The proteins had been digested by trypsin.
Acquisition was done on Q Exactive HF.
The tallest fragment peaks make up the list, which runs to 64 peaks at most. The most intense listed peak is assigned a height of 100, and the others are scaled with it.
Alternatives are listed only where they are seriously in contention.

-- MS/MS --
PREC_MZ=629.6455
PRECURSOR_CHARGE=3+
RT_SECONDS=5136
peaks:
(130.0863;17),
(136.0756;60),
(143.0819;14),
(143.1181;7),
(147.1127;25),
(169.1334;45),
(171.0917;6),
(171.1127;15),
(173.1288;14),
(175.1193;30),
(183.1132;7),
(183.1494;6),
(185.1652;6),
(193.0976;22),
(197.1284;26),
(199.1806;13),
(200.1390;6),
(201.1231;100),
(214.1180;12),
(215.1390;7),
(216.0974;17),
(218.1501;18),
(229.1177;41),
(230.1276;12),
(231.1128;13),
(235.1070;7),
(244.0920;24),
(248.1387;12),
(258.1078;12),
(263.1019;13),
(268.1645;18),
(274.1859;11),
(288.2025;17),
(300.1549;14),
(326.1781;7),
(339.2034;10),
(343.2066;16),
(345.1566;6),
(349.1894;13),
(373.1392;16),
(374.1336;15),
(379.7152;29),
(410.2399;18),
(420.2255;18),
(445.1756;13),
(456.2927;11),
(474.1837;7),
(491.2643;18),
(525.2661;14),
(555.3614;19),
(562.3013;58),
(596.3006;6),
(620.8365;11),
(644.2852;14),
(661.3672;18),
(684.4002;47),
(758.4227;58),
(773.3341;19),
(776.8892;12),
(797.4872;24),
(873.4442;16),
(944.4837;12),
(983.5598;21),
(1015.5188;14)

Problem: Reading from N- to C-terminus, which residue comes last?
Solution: Lysine, symbol K.

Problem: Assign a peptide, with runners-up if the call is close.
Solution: DLATNEEVAADPVAAAMAK - firm, 99%

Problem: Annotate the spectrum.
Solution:
* 130.0863 = y1-NH3
* 143.0819 = int. AA
* 143.1181 = int. VA-CO
* 147.1127 = y1
* 169.1334 = int. PV-CO
* 171.1127 = int. VA
* 197.1284 = int. PV
* 200.1390 = y2-H2O
* 201.1231 = a2
* 214.1180 = int. AAA
* 216.0974 = int. TN
* 218.1501 = y2
* 229.1177 = b2
* 244.0920 = int. NE
* 258.1078 = int. AAD
* 268.1645 = int. PVA
* 300.1549 = b3
* 339.2034 = int. PVAA
* 345.1566 = int. AAAM
* 349.1894 = y3
* 373.1392 = int. NEE
* 379.7152 = y8++
* 410.2399 = int. PVAAA
* 420.2255 = y4
* 474.1837 = int. TNEE
* 491.2643 = y5
* 562.3013 = y6
* 644.2852 = b6
* 661.3672 = y7
* 758.4227 = y8
* 773.3341 = b7
* 873.4442 = y9
* 944.4837 = y10
* 1015.5188 = y11

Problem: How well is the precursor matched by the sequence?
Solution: From the calculated m/z, 629.6437, an error of +2.9 ppm follows.